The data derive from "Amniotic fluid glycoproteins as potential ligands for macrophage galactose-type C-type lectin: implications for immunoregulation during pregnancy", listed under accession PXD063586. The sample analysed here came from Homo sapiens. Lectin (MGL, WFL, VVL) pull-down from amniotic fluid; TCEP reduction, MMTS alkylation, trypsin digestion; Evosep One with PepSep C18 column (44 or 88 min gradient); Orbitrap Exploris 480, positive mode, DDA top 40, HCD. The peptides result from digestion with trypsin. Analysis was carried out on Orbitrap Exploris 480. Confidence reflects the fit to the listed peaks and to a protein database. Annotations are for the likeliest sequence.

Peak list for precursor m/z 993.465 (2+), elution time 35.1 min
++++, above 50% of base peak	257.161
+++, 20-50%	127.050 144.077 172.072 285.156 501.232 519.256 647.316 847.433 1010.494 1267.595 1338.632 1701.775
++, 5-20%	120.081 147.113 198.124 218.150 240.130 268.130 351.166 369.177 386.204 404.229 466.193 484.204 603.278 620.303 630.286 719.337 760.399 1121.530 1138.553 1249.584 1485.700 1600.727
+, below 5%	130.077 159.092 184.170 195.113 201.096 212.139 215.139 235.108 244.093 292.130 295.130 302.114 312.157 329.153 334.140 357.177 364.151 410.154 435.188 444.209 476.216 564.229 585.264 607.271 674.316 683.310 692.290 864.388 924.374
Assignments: 120.081 = Imm-F, 144.077 = a1+, 147.113 = y1+, 159.092 = Imm-W, 172.072 = b1+, 215.139 = int LT, 218.150 = y2+, 244.093 = int QD, 257.161 = a2+, 268.130 = b2-NH3+, 285.156 = b2+, 292.130 = int QY, 302.114 = int DW, 334.140 = int DFA, 357.177 = int IQD, 364.151 = int TDF, 369.177 = b3-NH3+, 386.204 = b3+, 404.229 = y3+, 435.188 = int TDFA, 444.209 = int SIQD, 476.216 = int FAEQ, 484.204 = b4-NH3+, 501.232 = b4+, 519.256 = y4+, 630.286 = b5-H2O+, 647.316 = y5+, 719.337 = b6+, 760.399 = y6+, 847.433 = y7+, 1010.494 = y8+, 1121.530 = y9-NH3+, 1138.553 = y9+, 1249.584 = y10-H2O+, 1267.595 = y10+, 1338.632 = y11+, 1485.700 = y12+, 1600.727 = y13+, 1701.775 = y14+
Sequence: [Carbamidomethyl]-NLTDFAEQYSIQDWAK (confidence 70%)